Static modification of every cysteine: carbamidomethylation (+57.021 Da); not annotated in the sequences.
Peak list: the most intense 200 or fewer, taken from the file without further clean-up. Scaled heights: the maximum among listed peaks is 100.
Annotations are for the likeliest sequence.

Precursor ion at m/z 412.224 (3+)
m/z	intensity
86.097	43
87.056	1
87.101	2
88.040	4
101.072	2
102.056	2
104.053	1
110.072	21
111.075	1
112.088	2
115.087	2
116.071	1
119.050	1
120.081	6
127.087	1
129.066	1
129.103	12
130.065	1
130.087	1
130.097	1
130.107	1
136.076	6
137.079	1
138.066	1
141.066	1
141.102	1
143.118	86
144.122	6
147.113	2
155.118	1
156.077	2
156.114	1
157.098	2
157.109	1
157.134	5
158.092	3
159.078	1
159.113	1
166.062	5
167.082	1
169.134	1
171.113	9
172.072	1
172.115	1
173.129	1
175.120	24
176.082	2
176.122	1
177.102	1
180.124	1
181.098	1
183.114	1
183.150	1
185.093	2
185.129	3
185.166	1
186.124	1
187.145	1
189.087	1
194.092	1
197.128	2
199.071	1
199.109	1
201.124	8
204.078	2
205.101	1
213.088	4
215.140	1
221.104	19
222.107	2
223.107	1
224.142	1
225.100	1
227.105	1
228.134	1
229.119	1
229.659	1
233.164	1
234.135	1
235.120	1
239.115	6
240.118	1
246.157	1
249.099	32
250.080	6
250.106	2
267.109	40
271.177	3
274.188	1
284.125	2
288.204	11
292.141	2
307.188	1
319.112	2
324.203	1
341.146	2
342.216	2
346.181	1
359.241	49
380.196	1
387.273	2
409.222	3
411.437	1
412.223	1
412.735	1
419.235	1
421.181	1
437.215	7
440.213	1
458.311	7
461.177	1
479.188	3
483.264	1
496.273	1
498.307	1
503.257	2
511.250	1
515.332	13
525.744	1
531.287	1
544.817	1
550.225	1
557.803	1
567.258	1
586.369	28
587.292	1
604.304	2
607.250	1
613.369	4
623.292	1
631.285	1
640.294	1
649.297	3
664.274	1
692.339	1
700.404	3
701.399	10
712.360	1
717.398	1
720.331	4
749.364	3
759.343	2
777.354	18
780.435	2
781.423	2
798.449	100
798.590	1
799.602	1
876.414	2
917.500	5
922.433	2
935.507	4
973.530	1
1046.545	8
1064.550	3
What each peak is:
y1 175.120
y2 288.204
y3 359.241
y3(2+) 180.124
y4 458.311
y4(2+) 229.659
y5 515.332
y6 586.369
y7 701.399
y8 798.449
y9 935.507
y10 1064.550
b2 171.113
b4 437.215
b6 649.297
b7 720.331
b8 777.354
y1-H2O 157.109
y1-NH3 158.092
y2-NH3 271.177
y3-NH3 342.216
y5-NH3 498.307
y8-H2O 780.435
y8-NH3 781.423
y9-H2O 917.500
y10-H2O 1046.545
b6-H2O 631.285
b8-H2O 759.343
a2 143.118
a4 409.222
a7 692.339
a8 749.364
prec(3+) 412.223
internal AG-CO 101.072
internal AG 129.066
internal GV-CO 129.103
internal GV 157.098
internal AL-CO 157.134
internal PD-CO 185.093
internal AL 185.129
internal PD 213.088
internal AGV 228.134
internal HP 235.120
internal EH-CO 239.115
internal EH-H2O 249.099
internal EH 267.109
internal PDA 284.125
internal PDAG 341.146
internal IEH 380.196
internal HPDA 421.181
internal PDAGV 440.213
internal EHPD 479.188
internal PDAGVA 511.250
immonium L/I 86.097
immonium D 88.040
immonium E 102.056
immonium H 110.072
immonium R-NH3 112.088
immonium L/I 13C 87.101
immonium H 13C 111.075
a2 13C 144.122
b2 13C 172.115
y1 13C 176.122
internal EH-CO 13C 240.118
Assignment: GIEHPDAGVALR
Probability correct: 99%
Other possibilities: none in contention
PTMs: none
Chemical formula: C53H87N17O17
Theoretical neutral mass: 1233.6466 Da
Intensity explained: 82%
Cleavages seen: 10 of 11
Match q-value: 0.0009
Neutral mass: 1233.650 Da
Termini: one end was not made by the enzyme
Order taken from the database: G1-I2

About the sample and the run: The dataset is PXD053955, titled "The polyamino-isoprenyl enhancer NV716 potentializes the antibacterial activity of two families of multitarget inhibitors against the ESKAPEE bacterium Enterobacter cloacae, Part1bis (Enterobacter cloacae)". The sample material stems from Enterobacter cloacae. Experimental condition: strain: ATCC 23355; material: cell lysate; extract: streptavidin enrichment of click-labelled proteins. Digestion was done with trypsin. The instrument was Q Exactive Plus. The software merged each recognised isotope cluster into one peak at charge 1.